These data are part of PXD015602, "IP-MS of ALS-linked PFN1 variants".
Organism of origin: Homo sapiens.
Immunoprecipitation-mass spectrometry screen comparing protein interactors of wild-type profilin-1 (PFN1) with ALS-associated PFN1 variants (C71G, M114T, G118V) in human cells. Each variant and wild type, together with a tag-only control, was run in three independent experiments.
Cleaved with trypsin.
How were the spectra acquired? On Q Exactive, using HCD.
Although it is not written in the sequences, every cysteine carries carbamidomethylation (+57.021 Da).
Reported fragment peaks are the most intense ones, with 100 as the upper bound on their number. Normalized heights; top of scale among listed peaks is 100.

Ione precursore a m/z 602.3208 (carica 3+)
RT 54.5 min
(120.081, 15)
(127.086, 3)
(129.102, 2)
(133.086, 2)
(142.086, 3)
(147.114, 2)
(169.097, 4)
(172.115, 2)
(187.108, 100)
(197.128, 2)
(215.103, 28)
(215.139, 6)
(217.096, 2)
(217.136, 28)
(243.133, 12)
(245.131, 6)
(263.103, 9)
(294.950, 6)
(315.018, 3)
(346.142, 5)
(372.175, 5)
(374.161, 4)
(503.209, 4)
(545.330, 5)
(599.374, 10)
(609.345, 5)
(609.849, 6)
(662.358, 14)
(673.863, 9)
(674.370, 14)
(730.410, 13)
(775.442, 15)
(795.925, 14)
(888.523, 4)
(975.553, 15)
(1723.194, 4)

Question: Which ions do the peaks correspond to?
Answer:
a2 187.108
int ML-28 217.136
b2 215.103
y9 975.553
y7 775.442
y6 662.358
y14^2+ 795.925
y12^2+ M+1 674.370
y13^2+ 730.410
int LE 243.133
y12^2+ 673.863
int LT 215.139
int ML 245.131
y11^2+ M+1 609.849
y11^2+ 609.345
int LEE 372.175
b3 346.142
y8 888.523
int LT-18 197.128
y1-18 129.102
y1 147.114

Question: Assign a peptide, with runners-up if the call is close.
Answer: DVMLEELSLLTNRGSK
Reliability: 99%
Lower-ranked matches: nothing close